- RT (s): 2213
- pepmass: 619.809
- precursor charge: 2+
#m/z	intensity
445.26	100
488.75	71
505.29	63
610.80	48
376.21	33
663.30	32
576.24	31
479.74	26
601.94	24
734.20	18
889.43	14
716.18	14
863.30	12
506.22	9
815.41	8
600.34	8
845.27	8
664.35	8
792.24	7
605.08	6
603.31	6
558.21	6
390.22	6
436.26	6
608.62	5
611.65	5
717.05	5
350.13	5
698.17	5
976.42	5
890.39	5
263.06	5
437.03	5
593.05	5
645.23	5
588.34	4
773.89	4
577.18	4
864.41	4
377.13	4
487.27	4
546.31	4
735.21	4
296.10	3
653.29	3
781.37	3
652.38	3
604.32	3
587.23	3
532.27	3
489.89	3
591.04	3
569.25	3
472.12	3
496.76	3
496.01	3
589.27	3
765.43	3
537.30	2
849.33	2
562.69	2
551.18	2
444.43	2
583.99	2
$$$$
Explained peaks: 376.21 [y1] | 505.29 [y2] | 663.30 [y4] | 889.43 [y6] | 445.26 [y6++] | 976.42 [y7] | 488.75 [y7++] | 263.06 [b2] | 350.13 [b3] | 734.20 [b7] | 863.30 [b8] | 487.27 [y2-H2O] | 479.74 [y7-H2O++] | 716.18 [b7-H2O] | 845.27 [b8-H2O] | 576.24 [y3 or b5] | 610.80 [prec-H2O++] | 377.13 [y1 13C] | 506.22 [y2 13C] | 664.35 [y4 13C] | 717.05 [b7-H2O 13C] | 735.21 [b7 13C] | 864.41 [b8 13C] | 890.39 [y6 13C]
Putative IDs: {"FDSPESAEK(tmt)": "99%"}
Modified residues: a TMT 6/10/11-plex tag on K9
Molecular formula: C51[13C]4H84N11[15N]O20
Calculated monoisotopic mass: 1237.6029 Da
Cleavages seen: 5 of 8
From protein: Myelin expression factor 2 (MYEF2, Q9P2K5)
Position in protein: 569-577
Organism: Homo sapiens
Neutral mass: 1237.603 Da
Order taken from the database: F1-D2, P4-E5, S6-A7

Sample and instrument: Organism(s): Homo sapiens. Recorded for this sample: strain: SH-SY5Y; material: cell lysate; extract: streptavidin enrichment of probe-labelled proteins. Proteins were proteolysed with trypsin. Setup: Orbitrap Fusion Lumos, CID. Fragment tolerance: 0.5 m/z.